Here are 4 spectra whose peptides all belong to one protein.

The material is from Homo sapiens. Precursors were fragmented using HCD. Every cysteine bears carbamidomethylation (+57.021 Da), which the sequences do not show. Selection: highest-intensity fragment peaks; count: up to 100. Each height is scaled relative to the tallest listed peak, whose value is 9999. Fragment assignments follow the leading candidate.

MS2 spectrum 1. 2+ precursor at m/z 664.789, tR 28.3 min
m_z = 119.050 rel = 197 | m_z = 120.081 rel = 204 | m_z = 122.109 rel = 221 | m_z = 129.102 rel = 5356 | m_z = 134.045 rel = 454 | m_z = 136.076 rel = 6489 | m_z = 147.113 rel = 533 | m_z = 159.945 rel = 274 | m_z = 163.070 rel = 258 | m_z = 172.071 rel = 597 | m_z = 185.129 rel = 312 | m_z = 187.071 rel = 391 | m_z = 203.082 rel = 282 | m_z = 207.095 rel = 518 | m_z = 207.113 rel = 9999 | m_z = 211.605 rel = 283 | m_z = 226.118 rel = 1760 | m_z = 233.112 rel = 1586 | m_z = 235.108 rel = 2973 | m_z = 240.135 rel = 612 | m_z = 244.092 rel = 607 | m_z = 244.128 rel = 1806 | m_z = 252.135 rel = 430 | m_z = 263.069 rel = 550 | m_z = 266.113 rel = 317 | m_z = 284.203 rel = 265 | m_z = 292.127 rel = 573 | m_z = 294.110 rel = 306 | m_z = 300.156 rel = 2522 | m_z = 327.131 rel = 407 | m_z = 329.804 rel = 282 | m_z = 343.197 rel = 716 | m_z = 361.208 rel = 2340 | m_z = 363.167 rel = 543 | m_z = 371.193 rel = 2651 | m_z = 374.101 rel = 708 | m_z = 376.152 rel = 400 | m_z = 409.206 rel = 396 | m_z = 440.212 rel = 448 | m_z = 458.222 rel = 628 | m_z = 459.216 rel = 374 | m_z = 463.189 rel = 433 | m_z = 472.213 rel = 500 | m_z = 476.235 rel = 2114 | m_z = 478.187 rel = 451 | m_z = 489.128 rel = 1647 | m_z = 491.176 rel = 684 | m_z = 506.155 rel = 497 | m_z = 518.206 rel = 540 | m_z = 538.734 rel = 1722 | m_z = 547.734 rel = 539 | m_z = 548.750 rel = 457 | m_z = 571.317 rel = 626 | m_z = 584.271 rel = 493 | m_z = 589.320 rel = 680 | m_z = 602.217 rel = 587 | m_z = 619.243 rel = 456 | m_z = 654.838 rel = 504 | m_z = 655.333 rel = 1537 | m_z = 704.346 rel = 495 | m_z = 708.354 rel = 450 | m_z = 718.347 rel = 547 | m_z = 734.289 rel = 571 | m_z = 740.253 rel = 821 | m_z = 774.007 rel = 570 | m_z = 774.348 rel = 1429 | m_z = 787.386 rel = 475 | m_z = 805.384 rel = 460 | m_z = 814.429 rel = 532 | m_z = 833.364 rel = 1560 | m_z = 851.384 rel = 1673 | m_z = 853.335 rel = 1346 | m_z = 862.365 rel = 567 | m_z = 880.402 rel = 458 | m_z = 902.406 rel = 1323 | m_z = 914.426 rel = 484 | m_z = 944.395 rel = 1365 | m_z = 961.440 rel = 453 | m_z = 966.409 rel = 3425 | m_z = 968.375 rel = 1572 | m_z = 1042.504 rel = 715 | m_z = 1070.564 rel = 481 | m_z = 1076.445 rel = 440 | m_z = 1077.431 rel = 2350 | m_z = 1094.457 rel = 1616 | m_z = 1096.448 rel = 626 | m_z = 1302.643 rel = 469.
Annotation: 134.045 -> y1 +D, 233.112 -> y2 +V, 361.208 -> y3 +K, 476.235 -> y4 +D, 589.320 -> y5 +I, 704.346 -> y6 +D, 851.384 -> y7 +M[+15.9949], 966.409 -> y8 +D, 1094.457 -> y9 +Q, 547.734 -> y9++, 235.108 -> b2 +AY, 363.167 -> b3 +Q, 478.187 -> b4 +D, 740.253 -> b6 +M[+15.9949]D, 853.335 -> b7 +I, 968.375 -> b8 +D, 1096.448 -> b9 +K, 343.197 -> y3-H2O, 458.222 -> y4-H2O, 787.386 -> y7-CH4SO, 833.364 -> y7-H2O, 902.406 -> y8-CH4SO, 1076.445 -> y9-H2O, 1077.431 -> y9-NH3, 538.734 -> y9-H2O++, 207.113 -> a2, 244.092 -> int(QD), 244.128 -> int(DK), 263.069 -> int(DM[+15.9949]), 292.127 -> int(YQ), 376.152 -> int(M[+15.9949]DI), 491.176 -> int(DM[+15.9949]DI), 506.155 -> int(QDM[+15.9949]D), 136.076 -> immonium Y
Rank 1: AYQDM[+15.9949]DIDKVD (99%)

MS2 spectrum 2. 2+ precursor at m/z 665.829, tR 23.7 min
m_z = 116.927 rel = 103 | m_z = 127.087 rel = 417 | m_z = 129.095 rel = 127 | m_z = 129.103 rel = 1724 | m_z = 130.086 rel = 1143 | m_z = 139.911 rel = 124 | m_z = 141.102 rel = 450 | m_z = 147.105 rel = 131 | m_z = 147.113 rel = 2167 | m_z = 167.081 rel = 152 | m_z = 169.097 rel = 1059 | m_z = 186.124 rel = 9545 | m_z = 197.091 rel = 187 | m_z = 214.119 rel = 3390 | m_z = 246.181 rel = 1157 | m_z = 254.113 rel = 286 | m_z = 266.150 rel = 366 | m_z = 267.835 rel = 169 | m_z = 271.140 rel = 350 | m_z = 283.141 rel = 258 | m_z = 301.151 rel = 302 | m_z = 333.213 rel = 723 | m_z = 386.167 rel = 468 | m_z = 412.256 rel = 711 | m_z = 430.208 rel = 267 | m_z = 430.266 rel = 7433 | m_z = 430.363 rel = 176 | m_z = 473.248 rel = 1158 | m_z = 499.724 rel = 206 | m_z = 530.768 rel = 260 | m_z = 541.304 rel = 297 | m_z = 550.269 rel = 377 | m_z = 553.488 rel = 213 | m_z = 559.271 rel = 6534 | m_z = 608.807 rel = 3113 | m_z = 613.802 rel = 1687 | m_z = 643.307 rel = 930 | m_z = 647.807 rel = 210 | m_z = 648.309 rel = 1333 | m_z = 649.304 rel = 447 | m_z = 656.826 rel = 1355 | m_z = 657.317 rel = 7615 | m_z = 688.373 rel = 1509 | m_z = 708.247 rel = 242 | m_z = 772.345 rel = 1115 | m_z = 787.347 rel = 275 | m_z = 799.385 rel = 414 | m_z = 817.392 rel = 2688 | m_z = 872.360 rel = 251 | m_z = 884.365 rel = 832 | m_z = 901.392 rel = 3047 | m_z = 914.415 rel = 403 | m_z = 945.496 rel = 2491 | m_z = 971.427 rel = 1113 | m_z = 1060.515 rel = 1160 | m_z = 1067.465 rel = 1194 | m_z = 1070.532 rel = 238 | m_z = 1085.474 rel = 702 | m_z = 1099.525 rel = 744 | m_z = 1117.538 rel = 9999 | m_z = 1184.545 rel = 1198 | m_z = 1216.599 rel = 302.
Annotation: 147.113 -> y1 +K, 246.181 -> y2 +V, 333.213 -> y3 +S, 430.266 -> y4 +P, 817.392 -> y7 +EEE, 945.496 -> y8 +K, 473.248 -> y8++, 1060.515 -> y9 +D, 1117.538 -> y10 +G, 559.271 -> y10++, 1216.599 -> y11 +V, 608.807 -> y11++, 214.119 -> b2 +NV, 271.140 -> b3 +G, 386.167 -> b4 +D, 643.307 -> b6 +KE, 772.345 -> b7 +E, 901.392 -> b8 +E, 499.724 -> b9++ +P, 1085.474 -> b10 +S, 1184.545 -> b11 +V, 129.103 -> y1-H2O, 130.086 -> y1-NH3, 412.256 -> y4-H2O, 541.304 -> y5-H2O, 799.385 -> y7-H2O, 1099.525 -> y10-H2O, 550.269 -> y10-H2O++, 197.091 -> b2-NH3, 254.113 -> b3-NH3, 884.365 -> b8-NH3, 1067.465 -> b10-H2O, 186.124 -> a2, 656.826 -> parent-H2O++, 657.317 -> parent-NH3++, 301.151 -> int(GDK)
Rank 1: NVGDKEEEPSVK (99%)

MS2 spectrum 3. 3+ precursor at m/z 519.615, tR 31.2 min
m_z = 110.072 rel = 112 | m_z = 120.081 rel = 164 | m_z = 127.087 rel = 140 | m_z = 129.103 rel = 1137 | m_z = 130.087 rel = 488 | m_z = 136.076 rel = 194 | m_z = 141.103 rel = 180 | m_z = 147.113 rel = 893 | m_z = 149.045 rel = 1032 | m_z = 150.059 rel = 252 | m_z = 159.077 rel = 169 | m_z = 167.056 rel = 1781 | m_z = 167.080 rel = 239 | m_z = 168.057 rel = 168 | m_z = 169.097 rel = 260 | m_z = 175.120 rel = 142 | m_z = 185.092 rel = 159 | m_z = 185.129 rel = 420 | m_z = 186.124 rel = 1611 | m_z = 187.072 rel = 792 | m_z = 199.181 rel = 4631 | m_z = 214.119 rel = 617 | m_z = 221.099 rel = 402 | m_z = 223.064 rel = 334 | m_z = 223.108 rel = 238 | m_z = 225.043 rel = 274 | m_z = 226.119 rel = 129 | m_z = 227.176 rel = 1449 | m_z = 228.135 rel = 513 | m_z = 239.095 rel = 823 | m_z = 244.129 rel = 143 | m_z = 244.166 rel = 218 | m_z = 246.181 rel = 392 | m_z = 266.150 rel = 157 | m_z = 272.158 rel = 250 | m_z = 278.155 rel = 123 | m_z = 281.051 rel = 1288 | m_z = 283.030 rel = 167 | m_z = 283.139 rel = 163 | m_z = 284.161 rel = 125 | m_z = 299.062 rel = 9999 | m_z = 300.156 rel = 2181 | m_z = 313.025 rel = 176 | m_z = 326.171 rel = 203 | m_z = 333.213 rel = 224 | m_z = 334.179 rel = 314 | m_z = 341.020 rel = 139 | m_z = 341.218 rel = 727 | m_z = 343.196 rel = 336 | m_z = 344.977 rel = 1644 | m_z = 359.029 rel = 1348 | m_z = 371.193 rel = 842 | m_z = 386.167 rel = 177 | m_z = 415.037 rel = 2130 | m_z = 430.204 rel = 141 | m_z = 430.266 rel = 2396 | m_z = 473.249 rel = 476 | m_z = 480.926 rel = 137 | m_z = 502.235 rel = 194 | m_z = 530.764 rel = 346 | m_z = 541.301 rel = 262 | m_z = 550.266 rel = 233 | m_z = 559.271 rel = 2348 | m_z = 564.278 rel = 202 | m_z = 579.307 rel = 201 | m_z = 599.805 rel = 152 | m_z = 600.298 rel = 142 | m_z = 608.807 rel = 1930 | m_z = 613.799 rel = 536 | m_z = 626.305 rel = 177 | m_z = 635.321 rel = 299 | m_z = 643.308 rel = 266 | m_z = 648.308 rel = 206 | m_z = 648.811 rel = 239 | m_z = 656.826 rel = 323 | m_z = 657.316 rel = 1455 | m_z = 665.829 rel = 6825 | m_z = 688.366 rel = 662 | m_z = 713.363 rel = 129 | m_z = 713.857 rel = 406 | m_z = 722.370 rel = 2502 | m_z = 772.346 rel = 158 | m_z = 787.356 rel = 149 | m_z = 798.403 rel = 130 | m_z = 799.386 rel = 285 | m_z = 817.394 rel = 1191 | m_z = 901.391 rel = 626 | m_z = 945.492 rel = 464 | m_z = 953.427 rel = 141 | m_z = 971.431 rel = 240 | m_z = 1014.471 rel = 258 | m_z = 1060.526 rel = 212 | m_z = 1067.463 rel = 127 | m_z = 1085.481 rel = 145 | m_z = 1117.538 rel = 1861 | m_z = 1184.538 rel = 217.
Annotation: 147.113 -> y1 +K, 246.181 -> y2 +V, 333.213 -> y3 +S, 430.266 -> y4 +P, 817.394 -> y7 +EEE, 945.492 -> y8 +K, 473.249 -> y8++, 1060.526 -> y9 +D, 530.764 -> y9++, 1117.538 -> y10 +G, 559.271 -> y10++, 608.807 -> y11++ +V, 665.829 -> y12++ +N, 722.370 -> y13++ +L, 227.176 -> b2 +LL, 341.218 -> b3 +N, 564.278 -> b10++, 129.103 -> y1-H2O, 130.087 -> y1-NH3, 541.301 -> y5-H2O, 799.386 -> y7-H2O, 550.266 -> y10-H2O++, 599.805 -> y11-H2O++, 600.298 -> y11-NH3++, 656.826 -> y12-H2O++, 657.316 -> y12-NH3++, 713.363 -> y13-H2O++, 713.857 -> y13-NH3++, 199.181 -> a2, 167.080 -> int(PS-H2O), 185.092 -> int(PS), 186.124 -> int(NV-CO), 214.119 -> int(NV), 228.135 -> int(LN), 244.129 -> int(DK), 266.150 -> int(PSV-H2O), 284.161 -> int(PSV), 386.167 -> int(NVGD)
Rank 1: LLNVGDKEEEPSVK (90%)

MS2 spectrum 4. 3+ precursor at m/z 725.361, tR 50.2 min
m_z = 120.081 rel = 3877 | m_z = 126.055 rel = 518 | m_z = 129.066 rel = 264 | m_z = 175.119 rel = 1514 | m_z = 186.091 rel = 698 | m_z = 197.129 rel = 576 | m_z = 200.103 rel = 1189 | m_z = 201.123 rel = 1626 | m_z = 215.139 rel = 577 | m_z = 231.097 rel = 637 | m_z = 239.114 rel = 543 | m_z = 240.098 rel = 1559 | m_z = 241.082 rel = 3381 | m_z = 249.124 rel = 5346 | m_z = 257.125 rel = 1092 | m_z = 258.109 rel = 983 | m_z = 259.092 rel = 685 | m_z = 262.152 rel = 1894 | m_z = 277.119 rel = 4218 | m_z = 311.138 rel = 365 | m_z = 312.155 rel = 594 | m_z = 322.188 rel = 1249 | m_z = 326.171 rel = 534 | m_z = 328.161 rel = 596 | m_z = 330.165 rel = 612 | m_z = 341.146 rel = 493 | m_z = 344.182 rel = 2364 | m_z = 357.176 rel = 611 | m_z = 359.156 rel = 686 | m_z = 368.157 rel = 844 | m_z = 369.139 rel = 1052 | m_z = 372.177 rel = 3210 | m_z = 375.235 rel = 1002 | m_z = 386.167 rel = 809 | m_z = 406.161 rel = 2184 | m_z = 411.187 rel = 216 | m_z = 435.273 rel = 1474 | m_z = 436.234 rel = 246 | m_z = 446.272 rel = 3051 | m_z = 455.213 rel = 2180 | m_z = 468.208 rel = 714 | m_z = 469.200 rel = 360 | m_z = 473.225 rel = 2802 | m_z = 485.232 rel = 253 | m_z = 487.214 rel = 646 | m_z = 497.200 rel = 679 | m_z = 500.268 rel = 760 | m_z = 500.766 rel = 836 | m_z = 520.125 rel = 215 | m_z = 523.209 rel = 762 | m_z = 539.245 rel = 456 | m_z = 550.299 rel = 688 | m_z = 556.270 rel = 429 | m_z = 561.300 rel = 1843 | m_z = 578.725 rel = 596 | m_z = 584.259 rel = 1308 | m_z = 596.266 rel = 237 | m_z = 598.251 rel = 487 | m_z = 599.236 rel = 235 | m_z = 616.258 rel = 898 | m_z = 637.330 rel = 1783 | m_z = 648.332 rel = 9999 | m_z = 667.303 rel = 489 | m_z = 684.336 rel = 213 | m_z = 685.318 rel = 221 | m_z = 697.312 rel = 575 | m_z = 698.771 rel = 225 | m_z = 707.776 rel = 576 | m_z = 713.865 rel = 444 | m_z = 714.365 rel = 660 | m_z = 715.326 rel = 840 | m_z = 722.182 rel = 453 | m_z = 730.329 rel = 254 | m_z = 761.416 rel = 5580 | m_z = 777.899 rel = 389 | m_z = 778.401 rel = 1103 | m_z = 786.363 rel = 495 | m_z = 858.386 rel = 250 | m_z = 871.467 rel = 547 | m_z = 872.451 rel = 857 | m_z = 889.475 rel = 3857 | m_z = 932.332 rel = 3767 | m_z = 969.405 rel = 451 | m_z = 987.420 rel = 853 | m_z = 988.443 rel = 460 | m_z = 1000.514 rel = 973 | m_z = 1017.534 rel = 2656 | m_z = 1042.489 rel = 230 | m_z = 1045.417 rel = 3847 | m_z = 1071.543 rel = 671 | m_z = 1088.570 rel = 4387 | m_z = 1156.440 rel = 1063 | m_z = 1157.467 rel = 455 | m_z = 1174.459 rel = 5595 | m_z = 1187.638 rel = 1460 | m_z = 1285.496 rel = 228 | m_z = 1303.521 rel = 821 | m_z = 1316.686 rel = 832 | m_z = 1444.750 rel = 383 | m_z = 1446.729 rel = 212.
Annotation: 175.119 -> y1 +R, 262.152 -> y2 +S, 375.235 -> y3 +I, 446.272 -> y4 +A, 561.300 -> y5 +D, 648.332 -> y6 +S, 761.416 -> y7 +I, 889.475 -> y8 +Q, 1017.534 -> y9 +Q, 1088.570 -> y10 +A, 1187.638 -> y11 +V, 1316.686 -> y12 +E, 1444.750 -> y13 +Q, 259.092 -> b2 +[+42.0106]-TD, 372.177 -> b3 +I, 473.225 -> b4 +T, 730.329 -> b6 +EQ, 858.386 -> b7 +Q, 987.420 -> b8 +E, 871.467 -> y8-H2O, 872.451 -> y8-NH3, 436.234 -> y8-H2O++, 1000.514 -> y9-NH3, 500.268 -> y9-H2O++, 1071.543 -> y10-NH3, 713.865 -> y13-H2O++, 714.365 -> y13-NH3++, 777.899 -> y14-H2O++, 241.082 -> b2-H2O, 455.213 -> b4-H2O, 584.259 -> b5-H2O, 231.097 -> a2, 344.182 -> a3, 197.129 -> int(IT-H2O), 200.103 -> int(AQ), 201.123 -> int(IS), 215.139 -> int(IT), 240.098 -> int(EQ-H2O), 257.125 -> int(QQ), 258.109 -> int(EQ), 312.155 -> int(DIT-H2O), 328.161 -> int(AQQ), 330.165 -> int(DIT), 341.146 -> int(TEQ-H2O), 357.176 -> int(QEV), 359.156 -> int(TEQ), 368.157 -> int(EQQ-H2O), 386.167 -> int(EQQ), 487.214 -> int(TEQQ), 500.766 -> y9-H2O++ isotope
Rank 1: [+42.0106]-TDITEQQEVAQQISDAISR (99%)

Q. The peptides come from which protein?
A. Charged multivesicular body protein 4a (CHMP4A, Q9BY43).

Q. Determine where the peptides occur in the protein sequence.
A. AYQDMDIDKVD (116-126), TDITEQQEVAQQISDAISR (130-148), LLNVGDKEEEPSVK (177-190), NVGDKEEEPSVK (179-190).

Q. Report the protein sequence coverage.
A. The coverage comes to 44 of 222 residues, or 20%.